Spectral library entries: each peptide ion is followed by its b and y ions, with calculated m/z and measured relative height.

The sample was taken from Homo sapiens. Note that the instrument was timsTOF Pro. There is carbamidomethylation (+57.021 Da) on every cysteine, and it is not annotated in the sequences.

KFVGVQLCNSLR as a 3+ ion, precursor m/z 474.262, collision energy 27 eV
649.309:100 y5
762.393:83 y6
659.388:79 b6
375.235:69 y3
531.329:66 b5
432.261:45 b4
772.472:41 b7
890.451:31 y7
489.278:13 y4

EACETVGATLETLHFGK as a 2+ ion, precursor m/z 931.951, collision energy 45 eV
1045.568:100 y9
601.346:53 y5
1173.626:45 y11
361.118:39 b3
591.208:37 b5
490.160:34 b4
944.520:27 y8
747.298:26 b7
831.436:25 y7
690.276:23 b6
1161.509:22 b11
488.262:20 y4
702.393:17 y6
1373.742:15 y13

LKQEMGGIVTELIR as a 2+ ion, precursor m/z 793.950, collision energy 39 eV
957.573:100 y9
499.287:78 b4
631.377:74 y5
242.186:50 b2
857.455:40 b8
900.551:39 y8
370.245:36 b3
843.530:36 y7
1345.714:35 y12
730.446:32 y6
956.523:21 b9
630.328:18 b5
1217.656:14 y11
1088.613:12 y10

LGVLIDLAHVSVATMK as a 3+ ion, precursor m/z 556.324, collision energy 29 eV
586.311:100 y11^2
735.407:90 y7
943.503:74 y9
636.339:68 y6
699.395:66 y13^2
642.853:55 y12^2
472.255:54 y9^2
436.737:53 y8^2
748.929:49 y14^2
383.265:47 b4
1056.587:43 y10
528.797:41 y10^2
1171.614:38 y11
559.832:37 b11^2
450.238:31 y4
496.349:28 b5
278.153:28 y2
1397.782:23 y13
872.466:22 y8
549.307:21 y5
270.181:20 b3
777.440:17 y15^2
1284.698:16 y12
1389.810:13 b14
379.201:12 y3
368.207:8 y7^2
611.376:2 b6

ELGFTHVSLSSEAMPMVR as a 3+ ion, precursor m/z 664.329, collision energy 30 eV
502.281:100 y4
251.644:81 y4^2
317.164:62 y5^2
679.833:61 b13^2
417.204:57 y7^2
579.793:55 b11^2
920.433:55 y8
1306.649:49 y12
405.228:48 y3
793.880:48 b15^2
1489.699:46 b14
874.927:45 y16^2
1358.659:43 b13
833.401:42 y7
704.358:37 y6
784.399:34 b7
633.321:32 y5
984.515:32 b9
436.219:29 b8^2
685.330:27 b6
871.431:24 b8
1071.547:14 b10

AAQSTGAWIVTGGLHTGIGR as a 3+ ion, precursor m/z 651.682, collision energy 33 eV
841.952:100 y17^2
434.243:95 y9^2
968.527:91 y10
534.301:73 y11^2
484.767:66 y10^2
1067.596:63 y11
683.883:61 y13^2
719.402:56 y14^2
798.436:56 y16^2
867.480:53 y9
747.912:51 y15^2
773.358:51 b8
402.246:46 y4
886.442:41 b9
590.844:40 y12^2
640.353:37 y6
810.458:32 y8
503.294:29 y5
1180.680:20 y12

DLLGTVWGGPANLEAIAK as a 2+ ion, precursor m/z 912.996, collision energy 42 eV
599.340:100 b6
899.462:90 b9
1040.573:68 y11
531.314:62 y5
1181.595:60 b12
1483.790:58 y15
983.552:57 y10
842.441:53 b8
1607.843:53 b16
785.419:51 b7
926.531:43 y9
758.441:38 y7
1226.653:20 y12

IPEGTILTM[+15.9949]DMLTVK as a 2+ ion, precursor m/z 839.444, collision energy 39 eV
1087.534:100 b10
724.424:95 b7
397.208:88 b4
498.256:80 b5
591.353:61 y5
706.380:61 y6
611.340:54 b6
972.507:53 b9
1331.659:52 b12
825.472:51 b8
340.187:44 b3
853.416:37 y7
954.463:33 y8
1338.701:33 y12
1067.547:8 y9

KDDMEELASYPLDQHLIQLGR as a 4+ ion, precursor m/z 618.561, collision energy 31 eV
699.451:100 y6
473.283:94 y4
596.844:94 y10^2
466.705:91 b8^2
244.129:86 b2
293.687:83 y5^2
645.370:76 y11^2
374.645:72 b6^2
586.367:64 y5
805.936:61 y14^2
932.403:54 b8
1192.680:53 y10
964.569:49 y8
619.239:48 b5
1019.435:48 b9
748.282:47 b6
726.902:45 y12^2
836.510:44 y7
540.301:41 y9^2
1079.596:39 y9
862.478:32 y15^2
861.366:29 b7

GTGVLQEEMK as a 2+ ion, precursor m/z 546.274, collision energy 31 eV
933.471:100 y8
407.196:96 y3
777.381:87 y6
664.297:63 y5
536.238:35 y4

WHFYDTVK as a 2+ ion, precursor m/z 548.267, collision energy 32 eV
772.388:100 y6
324.146:84 b2
625.319:52 y5
462.256:48 y4
471.214:42 b3
909.446:32 y7
347.229:30 y3
949.420:25 b7
850.352:24 b6
634.277:20 b4
749.304:17 b5

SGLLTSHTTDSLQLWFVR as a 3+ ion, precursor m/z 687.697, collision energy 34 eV
902.473:100 y15^2
751.891:89 y12^2
304.171:82 y4^2
507.249:71 b10^2
559.309:68 b6
696.367:67 b7
421.256:60 y3
797.415:58 b8
1048.594:56 y8
582.314:55 y9^2
1100.522:52 b11
607.335:42 y4
795.407:35 y13^2
1365.716:31 y11
848.478:30 y6
671.336:25 b13^2
720.419:24 y5
1013.490:21 b10
1264.668:16 y10